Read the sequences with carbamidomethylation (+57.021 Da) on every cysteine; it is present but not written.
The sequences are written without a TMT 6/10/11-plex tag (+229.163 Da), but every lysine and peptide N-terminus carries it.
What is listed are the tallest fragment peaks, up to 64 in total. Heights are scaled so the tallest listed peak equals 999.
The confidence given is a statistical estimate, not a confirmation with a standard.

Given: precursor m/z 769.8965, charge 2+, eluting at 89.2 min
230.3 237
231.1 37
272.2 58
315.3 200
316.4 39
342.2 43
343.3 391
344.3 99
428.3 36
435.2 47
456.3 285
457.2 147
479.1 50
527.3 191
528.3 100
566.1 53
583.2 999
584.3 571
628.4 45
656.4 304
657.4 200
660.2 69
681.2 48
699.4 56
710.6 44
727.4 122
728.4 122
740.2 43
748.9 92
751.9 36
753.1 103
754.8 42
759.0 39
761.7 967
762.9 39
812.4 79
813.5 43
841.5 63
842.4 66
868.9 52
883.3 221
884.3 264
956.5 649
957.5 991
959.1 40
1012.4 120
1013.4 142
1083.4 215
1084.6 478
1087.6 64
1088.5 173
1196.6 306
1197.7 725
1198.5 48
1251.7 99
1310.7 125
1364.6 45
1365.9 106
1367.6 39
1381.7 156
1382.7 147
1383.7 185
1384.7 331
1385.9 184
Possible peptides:
1. IIAEANDMYNR 99%
Elemental formula: C63[13C]4H108N17[15N]O21S
Intensity explained: 46%
Cleavages seen: 9 of 10
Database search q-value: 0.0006
Peak identities:
272.2 y2-NH3
315.3 a1
343.3 b1
428.3 a2
435.2 y3-NH3
456.3 b2
527.3 b3
583.2 y4
628.4 a4
656.4 b4
681.2 y5-NH3
699.4 a5
727.4 b5
761.7 p-NH3++
812.4 y6
841.5 b6
883.3 y7
956.5 b7
1012.4 y8
1083.4 y9
1087.6 b8
1196.6 y10
1364.6 b10

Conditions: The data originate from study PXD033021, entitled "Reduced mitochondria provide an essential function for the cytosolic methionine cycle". The sample was sourced from Paratrimastix pyriformis. Sample details: material: cells; tmt channels: differential centrifugation subcellular fractions (LOPIT). Enzyme used for proteolysis: trypsin. Spectra were recorded on Orbitrap Fusion using CID fragmentation. Fragment tolerance: 0.5 m/z.